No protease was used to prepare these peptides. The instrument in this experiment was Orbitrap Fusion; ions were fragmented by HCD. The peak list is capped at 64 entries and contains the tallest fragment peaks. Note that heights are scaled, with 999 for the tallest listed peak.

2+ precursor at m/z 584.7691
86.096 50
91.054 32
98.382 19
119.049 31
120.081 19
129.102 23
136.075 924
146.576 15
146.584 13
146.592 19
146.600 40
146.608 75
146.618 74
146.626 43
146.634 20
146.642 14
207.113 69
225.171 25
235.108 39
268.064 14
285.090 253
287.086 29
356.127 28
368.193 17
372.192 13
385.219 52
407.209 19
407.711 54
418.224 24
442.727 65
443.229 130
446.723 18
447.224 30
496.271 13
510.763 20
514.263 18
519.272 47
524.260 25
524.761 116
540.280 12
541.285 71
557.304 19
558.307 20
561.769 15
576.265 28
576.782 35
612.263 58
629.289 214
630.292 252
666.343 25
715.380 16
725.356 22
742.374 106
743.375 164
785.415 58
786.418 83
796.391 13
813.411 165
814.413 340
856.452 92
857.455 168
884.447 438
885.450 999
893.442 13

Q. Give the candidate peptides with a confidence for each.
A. RLDEDLAAYC (0.99)

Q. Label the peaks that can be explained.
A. imm Y = 136.075, b8 = 884.447, y2 = 285.090, b5 = 629.289, b7 = 813.411, b6 = 742.374, a8 = 856.452, internal-AY-CO = 207.113, b8^2+ = 442.727, a7 = 785.415, b5-NH3 = 612.263, b3 = 385.219, imm L/I = 86.096, internal-AY = 235.108, y3 = 356.127, b9^2+ = 524.260, b7^2+ = 407.209, b4 = 514.263, b3-NH3 = 368.193, b7-NH3 = 796.391